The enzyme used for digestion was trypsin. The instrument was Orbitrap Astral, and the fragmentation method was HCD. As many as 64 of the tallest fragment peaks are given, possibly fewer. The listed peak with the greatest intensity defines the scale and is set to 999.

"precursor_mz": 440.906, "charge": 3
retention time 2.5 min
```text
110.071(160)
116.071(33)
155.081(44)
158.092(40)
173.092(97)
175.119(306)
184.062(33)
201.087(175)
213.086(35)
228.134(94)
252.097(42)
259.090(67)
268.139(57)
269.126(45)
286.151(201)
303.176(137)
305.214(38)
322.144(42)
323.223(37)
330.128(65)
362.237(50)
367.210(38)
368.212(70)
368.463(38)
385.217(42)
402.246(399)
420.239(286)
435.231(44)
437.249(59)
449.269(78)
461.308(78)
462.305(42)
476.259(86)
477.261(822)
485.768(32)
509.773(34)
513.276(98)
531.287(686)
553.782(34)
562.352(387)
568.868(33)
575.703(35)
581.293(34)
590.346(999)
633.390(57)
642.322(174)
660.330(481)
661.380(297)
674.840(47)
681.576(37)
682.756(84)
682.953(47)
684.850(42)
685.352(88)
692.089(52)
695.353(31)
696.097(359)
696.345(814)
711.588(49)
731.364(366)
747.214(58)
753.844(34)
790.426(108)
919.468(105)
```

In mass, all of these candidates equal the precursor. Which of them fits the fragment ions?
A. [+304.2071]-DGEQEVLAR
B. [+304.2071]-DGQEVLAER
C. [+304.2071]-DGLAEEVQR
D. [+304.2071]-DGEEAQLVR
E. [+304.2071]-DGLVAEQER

C, that is, [+304.2071]-DGLAEEVQR. Matched b and y ions by option: 3 for A, 3 for B, 12 for C, 3 for D and 5 for E.

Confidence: 99%
Peaks accounted for: 175.119 = y(1) | 303.176 = y(2) | 402.246 = y(3) | 531.287 = y(4) | 660.330 = y(5) | 731.364 = y(6) | 420.239 = b(1) | 477.261 = b(2) | 590.346 = b(3) | 661.380 = b(4) | 790.426 = b(5) | 919.468 = b(6) | 158.092 = y(1)-NH3 | 286.151 = y(2)-NH3 | 385.217 = y(3)-NH3 | 513.276 = y(4)-H2O | 642.322 = y(5)-H2O | 449.269 = a(2) | 562.352 = a(3) | 633.390 = a(4) | 435.231 = precursor-NH3(3+) | 173.092 = int(AE-CO) | 201.087 = int(AE) | 228.134 = int(VQ) | 259.090 = int(EE) | 330.128 = int(AEE) | 305.214 = tag ion